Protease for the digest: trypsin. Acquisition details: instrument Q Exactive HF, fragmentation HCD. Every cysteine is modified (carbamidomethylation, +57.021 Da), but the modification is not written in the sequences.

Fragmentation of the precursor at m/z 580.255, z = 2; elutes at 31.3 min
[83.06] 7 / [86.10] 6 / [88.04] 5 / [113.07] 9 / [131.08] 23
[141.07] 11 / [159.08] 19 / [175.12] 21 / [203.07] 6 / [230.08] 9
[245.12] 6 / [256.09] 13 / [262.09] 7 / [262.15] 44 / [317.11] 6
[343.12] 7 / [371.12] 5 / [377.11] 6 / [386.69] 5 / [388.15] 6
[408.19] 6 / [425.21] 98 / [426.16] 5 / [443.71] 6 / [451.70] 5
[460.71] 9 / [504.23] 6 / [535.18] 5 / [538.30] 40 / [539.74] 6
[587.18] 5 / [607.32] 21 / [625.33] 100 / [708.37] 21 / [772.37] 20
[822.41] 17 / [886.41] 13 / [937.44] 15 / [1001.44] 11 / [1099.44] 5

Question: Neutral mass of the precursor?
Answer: Subtract 1.00728 from the m/z and multiply the result by 2: 1158.495 Da.

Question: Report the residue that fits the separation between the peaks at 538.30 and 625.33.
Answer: The peaks are 87.03 apart, matching serine (S) with residue mass 87.03.

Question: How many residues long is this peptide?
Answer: Number of residues: 10.

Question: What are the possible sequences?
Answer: ASDNM[+15.9949]SIYSR (confidence 99%)

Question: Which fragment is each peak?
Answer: 86.10: imm(L/I); 88.04: imm(D); 131.08: a2; 141.07: b2-H2O; 159.08: b2; 175.12: y1; 203.07: internal SD; 230.08: internal DN; 245.12: y2-NH3; 256.09: b3-H2O; 262.09: internal NM[+15.9949]; 262.15: y2; 317.11: internal SDN; 371.12: b4-NH3; 377.11: internal DNM[+15.9949]; 386.69: y6++; 388.15: b4; 425.21: y3; 443.71: y7++; 535.18: b5; 538.30: y4; 607.32: y5-H2O; 625.33: y5; 708.37: y6-CH4SO; 772.37: y6; 822.41: y7-CH4SO; 886.41: y7; 937.44: y8-CH4SO; 1001.44: y8

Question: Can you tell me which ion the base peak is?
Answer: The signal at m/z 625.33 corresponds to y5, namely the last 5 residues (SIYSR), charge 1+.